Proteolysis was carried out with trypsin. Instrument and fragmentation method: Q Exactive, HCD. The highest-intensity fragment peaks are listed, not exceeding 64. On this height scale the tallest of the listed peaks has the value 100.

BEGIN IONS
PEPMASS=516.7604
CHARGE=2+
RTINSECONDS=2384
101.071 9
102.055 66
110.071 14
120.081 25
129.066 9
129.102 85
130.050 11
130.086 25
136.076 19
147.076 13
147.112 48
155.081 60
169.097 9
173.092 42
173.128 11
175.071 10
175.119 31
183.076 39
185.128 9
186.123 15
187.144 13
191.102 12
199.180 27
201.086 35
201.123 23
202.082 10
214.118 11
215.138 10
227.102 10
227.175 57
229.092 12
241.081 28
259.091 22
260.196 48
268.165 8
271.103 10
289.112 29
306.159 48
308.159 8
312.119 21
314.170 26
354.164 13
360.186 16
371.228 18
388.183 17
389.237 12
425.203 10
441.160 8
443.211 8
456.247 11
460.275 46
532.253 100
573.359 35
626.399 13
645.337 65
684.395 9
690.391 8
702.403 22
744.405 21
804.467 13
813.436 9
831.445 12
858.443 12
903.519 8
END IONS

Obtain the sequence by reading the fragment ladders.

Neutral mass 1031.506 Da (precursor m/z 516.7604, 2+).

y ions: C-terminus first, starting mass water plus a proton (19.018):
y1 175.119: +156.101 = R
y2 306.159: +131.040 = M
y4 532.253: +226.094 = a gap that may be E + P (this step gives no order)
y5 645.337: +113.084 = L/I
y6 744.405: +99.068 = V
y7 858.443: +114.038 = N
Step from the final y ion to the whole peptide (MH+): 174.07 = possibly S + S

The b series goes from the N-terminus, and its starting value is a proton (1.007):
b2 175.071: +174.064 = a gap that may be A + C, or S + S (this step gives no order)
b3 289.112: +114.041 = N
b4 388.183: +99.071 = V

So far the sequence reads [174.064]NVL[226.094]MR, with masses in place of the unread parts. Each L may be isoleucine.

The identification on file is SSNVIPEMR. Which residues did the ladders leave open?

174.064: SS, 174.064 by calculation
226.094: PE, 226.095 by calculation
Total: 1031.507 Da calculated, 1031.506 Da from the precursor.

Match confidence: 0.99
Peak assignments:
immonium E	102.055
a2	147.076
b2	175.071
y1	175.119
b3-H2O	271.103
b3	289.112
y2	306.159
y5-H2O^2+	314.170
a4	360.186
b4	388.183
y4	532.253
y5	645.337
y6	744.405
y7	858.443